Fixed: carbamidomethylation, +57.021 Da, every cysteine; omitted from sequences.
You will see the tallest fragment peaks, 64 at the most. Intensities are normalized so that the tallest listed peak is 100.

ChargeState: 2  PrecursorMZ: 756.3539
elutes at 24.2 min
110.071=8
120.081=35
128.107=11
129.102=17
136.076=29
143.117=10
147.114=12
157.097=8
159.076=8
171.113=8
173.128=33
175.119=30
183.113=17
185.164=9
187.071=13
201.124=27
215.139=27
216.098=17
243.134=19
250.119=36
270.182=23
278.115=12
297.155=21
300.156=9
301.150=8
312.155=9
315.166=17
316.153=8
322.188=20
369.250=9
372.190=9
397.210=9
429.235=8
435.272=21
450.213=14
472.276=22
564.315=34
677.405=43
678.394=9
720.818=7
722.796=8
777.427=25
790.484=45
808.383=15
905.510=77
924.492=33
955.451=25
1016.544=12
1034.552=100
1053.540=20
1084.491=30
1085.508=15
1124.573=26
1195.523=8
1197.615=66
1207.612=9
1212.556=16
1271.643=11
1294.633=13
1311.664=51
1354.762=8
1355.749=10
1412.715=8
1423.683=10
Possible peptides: {"DALQEFMNISMGR": "99%"}
Modified residues: none; Chemical formula: C63H102N18O21S2; Theoretical neutral mass: 1510.6908 Da; Error: +1.6 ppm; Protein's organism: Vibrio cholerae; Neutral mass: 1510.693 Da; Stretches of unproven order: D1-A2, M7-I9, S10-G12
Labelled peaks: {"Imm-F": 120.081, "a2": 159.076, "y1": 175.119, "b2": 187.071, "b3": 300.156, "y4": 450.213, "y7": 808.383, "y8": 955.451, "y9": 1084.491, "y10-NH3": 1195.523, "y10": 1212.556}
Probably co-isolated: VTNYEDLLEIFR, charge 2, m/z 756.39; its peaks: b2 201.124, b3 315.166, y2 322.188, y3 435.272, y4 564.315, y6 790.484, y7 905.510, y8 1034.552, y9 1197.615, y10 1311.664, y11 1412.715

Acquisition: In terms of species, the sample is from Vibrio cholerae O1 biovar El Tor str. N16961. The sample: strain: N16961; material: membrane fraction; fraction: gel band 10. The peptides result from digestion with trypsin. Tandem mass spectra were obtained on Orbitrap Fusion Lumos.